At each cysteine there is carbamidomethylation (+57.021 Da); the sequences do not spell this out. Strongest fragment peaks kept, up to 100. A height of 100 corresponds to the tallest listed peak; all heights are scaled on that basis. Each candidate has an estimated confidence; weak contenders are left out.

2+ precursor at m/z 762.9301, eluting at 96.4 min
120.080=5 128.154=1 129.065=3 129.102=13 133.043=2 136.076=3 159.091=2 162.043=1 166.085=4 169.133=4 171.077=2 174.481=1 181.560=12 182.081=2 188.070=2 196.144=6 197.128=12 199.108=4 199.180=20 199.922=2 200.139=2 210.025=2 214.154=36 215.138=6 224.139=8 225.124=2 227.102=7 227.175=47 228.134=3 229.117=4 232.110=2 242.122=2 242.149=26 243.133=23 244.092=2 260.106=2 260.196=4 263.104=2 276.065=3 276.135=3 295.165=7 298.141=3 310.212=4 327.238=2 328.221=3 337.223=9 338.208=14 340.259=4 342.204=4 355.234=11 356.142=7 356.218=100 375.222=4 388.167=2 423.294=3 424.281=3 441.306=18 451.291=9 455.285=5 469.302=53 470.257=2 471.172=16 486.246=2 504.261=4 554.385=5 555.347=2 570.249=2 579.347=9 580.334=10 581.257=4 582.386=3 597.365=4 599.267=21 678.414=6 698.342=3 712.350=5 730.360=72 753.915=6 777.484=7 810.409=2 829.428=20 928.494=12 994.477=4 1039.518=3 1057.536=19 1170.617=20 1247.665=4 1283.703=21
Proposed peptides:
1. QIILEVVPEEDKL (99%)
Molecular formula: C69H117N15O23 | Calculated mass: 1523.8447 Da | Precursor mass error: +0.6 ppm | Bond coverage: 9 of 12 | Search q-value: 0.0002 | From protein: Cystine/glutamate transporter (SLC7A11, Q9UPY5)
Labelled peaks: 169.133 -> internal VP-CO, 197.128 -> internal VP, 199.108 -> internal PE-CO, 199.180 -> internal II-CO, 214.154 -> a2, 215.138 -> internal LE-CO, 224.139 -> b2-H2O, 225.124 -> b2-NH3, 227.102 -> internal PE, 227.175 -> internal II, 229.117 -> internal EV, 242.149 -> b2, 243.133 -> internal LE, 260.196 -> y2, 327.238 -> a3, 337.223 -> b3-H2O, 338.208 -> b3-NH3, 340.259 -> internal IIL, 342.204 -> internal LEV, 355.234 -> b3, 356.142 -> internal PEE, 356.218 -> internal ILE, 375.222 -> y3, 451.291 -> b4-NH3, 455.285 -> internal ILEV, 469.302 -> internal IILE, 471.172 -> internal PEED, 504.261 -> y4, 579.347 -> b5-H2O, 580.334 -> b5-NH3, 597.365 -> b5, 599.267 -> internal PEEDK, 678.414 -> b6-H2O, 712.350 -> y6-H2O, 730.360 -> y6, 753.915 -> precursor-H2O++, 777.484 -> b7-H2O, 829.428 -> y7, 928.494 -> y8, 1039.518 -> y9-H2O, 1057.536 -> y9, 1170.617 -> y10, 1283.703 -> y11

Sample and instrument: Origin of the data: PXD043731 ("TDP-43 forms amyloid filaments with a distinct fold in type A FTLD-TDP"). Organism: Homo sapiens. Proteins were proteolysed with chymotrypsin. Data were collected with HCD fragmentation on Orbitrap Eclipse.